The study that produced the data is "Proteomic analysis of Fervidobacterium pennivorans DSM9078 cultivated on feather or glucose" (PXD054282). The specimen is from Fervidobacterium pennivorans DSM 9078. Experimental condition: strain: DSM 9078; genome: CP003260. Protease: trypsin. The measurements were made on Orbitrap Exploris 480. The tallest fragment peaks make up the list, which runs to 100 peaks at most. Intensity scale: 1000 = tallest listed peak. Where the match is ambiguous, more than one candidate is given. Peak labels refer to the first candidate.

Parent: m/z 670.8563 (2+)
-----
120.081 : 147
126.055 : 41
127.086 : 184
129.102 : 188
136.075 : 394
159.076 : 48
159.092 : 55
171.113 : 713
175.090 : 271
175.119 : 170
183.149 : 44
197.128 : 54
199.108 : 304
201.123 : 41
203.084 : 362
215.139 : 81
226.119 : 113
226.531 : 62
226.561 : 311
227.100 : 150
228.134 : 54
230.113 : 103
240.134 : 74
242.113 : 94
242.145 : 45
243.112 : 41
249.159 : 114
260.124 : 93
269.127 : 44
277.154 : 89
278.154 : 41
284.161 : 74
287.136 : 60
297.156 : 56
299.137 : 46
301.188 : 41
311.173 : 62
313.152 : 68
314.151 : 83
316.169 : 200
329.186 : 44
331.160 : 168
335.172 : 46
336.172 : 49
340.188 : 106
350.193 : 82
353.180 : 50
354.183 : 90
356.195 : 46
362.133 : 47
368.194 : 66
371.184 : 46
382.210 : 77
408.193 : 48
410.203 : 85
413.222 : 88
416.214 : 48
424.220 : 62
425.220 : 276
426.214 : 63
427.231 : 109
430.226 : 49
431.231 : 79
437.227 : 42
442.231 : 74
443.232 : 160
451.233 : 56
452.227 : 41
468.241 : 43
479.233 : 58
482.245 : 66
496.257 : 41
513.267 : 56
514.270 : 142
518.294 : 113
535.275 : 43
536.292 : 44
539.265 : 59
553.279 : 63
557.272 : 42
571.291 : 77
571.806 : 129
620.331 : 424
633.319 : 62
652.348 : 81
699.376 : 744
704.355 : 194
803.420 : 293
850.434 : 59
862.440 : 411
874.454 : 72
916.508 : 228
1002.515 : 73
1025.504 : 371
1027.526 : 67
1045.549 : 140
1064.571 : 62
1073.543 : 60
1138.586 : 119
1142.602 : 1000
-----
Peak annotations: 175.12 [y1], 518.29 [y4], 633.32 [y5], 704.36 [y6], 803.42 [y7], 916.51 [y8], 1045.55 [y9], 1142.60 [y10], 571.81 [y10 2+], 620.33 [y11 2+], 199.11 [b2], 287.14 [y2-NH3], 514.27 [y9-H2O 2+], 171.11 [a2], 340.19 [int. PEL]
First choice: TPPELVADITER (99%)
Modifications: none | Monoisotopic mass: 1339.6983 Da | Source protein: Cell shape-determining protein MreB (mreB, H9U9P1) | Precursor neutral mass: 1339.698 Da
Looks chimeric with: AMLYYPQELGR [z=2] - 203.08 [b2], 316.17 [b3], 479.23 [b4], 699.38 [y6], 862.44 [y7], 1025.50 [y8], 1138.59 [y9]